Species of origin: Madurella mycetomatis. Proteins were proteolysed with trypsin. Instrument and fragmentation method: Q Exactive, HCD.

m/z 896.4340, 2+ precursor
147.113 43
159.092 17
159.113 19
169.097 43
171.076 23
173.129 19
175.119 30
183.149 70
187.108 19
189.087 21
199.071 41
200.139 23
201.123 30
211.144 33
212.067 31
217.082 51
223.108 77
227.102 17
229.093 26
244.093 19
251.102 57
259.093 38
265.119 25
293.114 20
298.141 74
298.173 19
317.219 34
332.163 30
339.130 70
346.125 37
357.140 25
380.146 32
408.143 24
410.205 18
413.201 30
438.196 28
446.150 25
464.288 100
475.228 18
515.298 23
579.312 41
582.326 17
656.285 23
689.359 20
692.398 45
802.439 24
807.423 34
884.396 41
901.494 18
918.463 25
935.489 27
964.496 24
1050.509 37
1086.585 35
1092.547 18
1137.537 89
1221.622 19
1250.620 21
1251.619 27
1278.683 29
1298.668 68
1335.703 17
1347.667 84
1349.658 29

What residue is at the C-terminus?
That is lysine (K).

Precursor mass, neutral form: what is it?
1790.853 Da. Working: subtract the proton mass 1.00728 from the m/z, then multiply by 2.

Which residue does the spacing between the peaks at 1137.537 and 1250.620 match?
Measured gap 113.083 versus residue mass 113.084: a match to leucine or isoleucine (L/I).

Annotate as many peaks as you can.
y1 +K = 147.113 | y3 +GI = 317.219 | y4 +F = 464.288 | y5 +D = 579.312 | y6 +L = 692.398 | y7 +D = 807.423 | y8 +Q = 935.489 | y9 +D = 1050.509 | y10 +S = 1137.537 | y11 +L = 1250.620 | y12 +P = 1347.667 | b2 +VS = 187.108 | y8-17 = 918.463 | b2-18 = 169.097 | b3-18 = 298.141 | a2 = 159.113 | int SEE = 346.125 | int PLSD = 413.201 | int SDQD = 446.150 | int PLSDQD = 656.285 | y11 13C = 1251.619

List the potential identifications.
* VSEEPLSDQDLDFGIK: firm, 99%

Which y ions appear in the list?
y1, y3, y4, y5, y6, y7, y8, y9, y10, y11 and y12.

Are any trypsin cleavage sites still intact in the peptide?
Missed sites: 0.

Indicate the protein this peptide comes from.
Uncharacterized protein (MMYC01_207561, A0A175W139), residues 201 to 216.